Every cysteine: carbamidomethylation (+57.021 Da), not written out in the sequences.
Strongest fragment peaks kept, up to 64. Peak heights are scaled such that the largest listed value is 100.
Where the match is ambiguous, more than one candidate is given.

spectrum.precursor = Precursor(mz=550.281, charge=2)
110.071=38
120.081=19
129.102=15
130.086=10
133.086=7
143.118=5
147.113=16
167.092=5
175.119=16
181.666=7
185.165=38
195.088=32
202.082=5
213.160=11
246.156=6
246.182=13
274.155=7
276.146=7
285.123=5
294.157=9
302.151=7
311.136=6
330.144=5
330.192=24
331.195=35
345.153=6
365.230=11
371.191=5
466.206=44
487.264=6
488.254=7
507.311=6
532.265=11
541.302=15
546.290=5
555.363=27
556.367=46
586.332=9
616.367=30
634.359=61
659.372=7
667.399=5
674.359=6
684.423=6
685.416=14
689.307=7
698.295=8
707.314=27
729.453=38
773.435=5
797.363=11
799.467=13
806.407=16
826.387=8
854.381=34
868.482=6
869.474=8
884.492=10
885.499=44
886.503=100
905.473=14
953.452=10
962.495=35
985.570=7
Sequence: HGVGDPSGFVK, 99%
Formula: C49H74N14O15 | Calculated mass: 1098.5458 Da | Intensity explained: 40% | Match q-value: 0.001 | Protein match: Dihydrolipoyl dehydrogenase (lpdC, P9WHH9) | Protein's organism: Mycobacterium tuberculosis | Cleavage: one end was not made by the enzyme
Explained peaks:
110.071=38 immonium H
120.081=19 immonium F
129.102=15 y1-H2O
130.086=10 y1-NH3
133.086=7 n/a
143.118=5 n/a
147.113=16 y1
167.092=5 a2
175.119=16 n/a
181.666=7 n/a
185.165=38 n/a
195.088=32 b2
202.082=5 n/a
213.160=11 n/a
246.156=6 n/a
246.182=13 y2
274.155=7 n/a
276.146=7 b3-H2O
285.123=5 n/a
294.157=9 b3
302.151=7 n/a
311.136=6 n/a
330.144=5 n/a
330.192=24 n/a
331.195=35 n/a
345.153=6 b8-H2O++
365.230=11 n/a
371.191=5 n/a
466.206=44 b5
487.264=6 n/a
488.254=7 internal PSGFV
507.311=6 n/a
532.265=11 n/a
541.302=15 n/a
546.290=5 n/a
555.363=27 n/a
556.367=46 n/a
586.332=9 n/a
616.367=30 n/a
634.359=61 y6
659.372=7 n/a
667.399=5 n/a
674.359=6 n/a
684.423=6 n/a
685.416=14 n/a
689.307=7 b8-H2O
698.295=8 n/a
707.314=27 b8
729.453=38 n/a
773.435=5 n/a
797.363=11 n/a
799.467=13 n/a
806.407=16 y8
826.387=8 a9
854.381=34 b9
868.482=6 n/a
869.474=8 n/a
884.492=10 n/a
885.499=44 n/a
886.503=100 n/a
905.473=14 y9
953.452=10 b10
962.495=35 y10
985.570=7 n/a

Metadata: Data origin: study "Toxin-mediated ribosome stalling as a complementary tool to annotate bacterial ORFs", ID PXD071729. Material from Mycobacterium tuberculosis H37Rv was analysed. For digestion, trypsin was used. What were the spectra measured on? Orbitrap Eclipse.